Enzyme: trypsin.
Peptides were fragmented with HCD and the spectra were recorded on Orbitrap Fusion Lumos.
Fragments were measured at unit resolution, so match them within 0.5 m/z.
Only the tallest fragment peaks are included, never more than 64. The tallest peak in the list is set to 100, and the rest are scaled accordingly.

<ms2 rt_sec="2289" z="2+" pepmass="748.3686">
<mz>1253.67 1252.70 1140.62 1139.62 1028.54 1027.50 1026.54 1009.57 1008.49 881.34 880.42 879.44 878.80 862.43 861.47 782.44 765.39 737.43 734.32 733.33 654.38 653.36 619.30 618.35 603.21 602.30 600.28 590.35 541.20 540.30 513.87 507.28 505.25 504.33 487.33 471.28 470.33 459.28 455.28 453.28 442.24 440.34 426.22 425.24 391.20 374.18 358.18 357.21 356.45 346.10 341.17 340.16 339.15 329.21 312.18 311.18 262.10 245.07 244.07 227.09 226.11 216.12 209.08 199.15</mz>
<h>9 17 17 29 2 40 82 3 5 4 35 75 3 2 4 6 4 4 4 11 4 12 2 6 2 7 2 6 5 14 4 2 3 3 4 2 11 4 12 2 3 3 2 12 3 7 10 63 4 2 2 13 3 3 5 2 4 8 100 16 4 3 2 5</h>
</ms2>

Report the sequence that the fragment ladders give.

Since the precursor at m/z 748.3686 has charge 2+, its neutral mass is 1494.723 Da.

The y ions, taken from the C-terminus, build up from water plus a proton (19.018):
y2 262.10: +243.08 = a gap consistent with D + K/Q, or E + N, or G + W, or R + S
y3 425.24: +163.14 = Y
y4 540.30: +115.06 = D
y5 653.36: +113.06 = L/I
y6 782.44: +129.08 = E
y7 879.44: +97.00 = P
y8 1026.54: +147.10 = F
y9 1139.62: +113.08 = L/I
y10 1252.70: +113.08 = L/I
Interval from the last y ion to the full peptide (MH+): 243.03 = a gap consistent with D + K/Q, or E + N, or G + W, or R + S

Take a proton (1.007) as the start and read the b series from the N-terminus:
b2 244.07: +243.06 = a gap consistent with D + K/Q, or E + N, or G + W, or R + S
b3 357.21: +113.14 = L/I
b4 470.33: +113.12 = L/I

Reading, N- to C-terminus: <243.06>LLFPELDY<243.08> (unresolved stretches are given as masses). L = Leu or Ile.

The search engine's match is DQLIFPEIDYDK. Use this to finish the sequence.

DQ weighs 243.086, for the gap of 243.06.
DK weighs 243.122, for the gap of 243.08.
The whole peptide comes to 1494.724 Da, against 1494.723 measured.

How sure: 99%
Ions assigned:
216.12: a2
226.11: b2-H2O
227.09: b2-NH3
244.07: b2
262.10: y2
329.21: a3
339.15: b3-H2O
340.16: b3-NH3
357.21: b3
358.18: b3 13C
425.24: y3
426.22: y3 13C
440.34: y7++
442.24: a4
453.28: b4-NH3
470.33: b4
471.28: b4 13C
513.87: y8++
540.30: y4
541.20: y4 13C
600.28: b5-NH3
653.36: y5
654.38: y5 13C
765.39: y6-NH3
782.44: y6
861.47: y7-H2O
879.44: y7
880.42: y7 13C
1008.49: y8-H2O
1026.54: y8
1027.50: y8 13C
1139.62: y9
1140.62: y9 13C
1252.70: y10
1253.67: y10 13C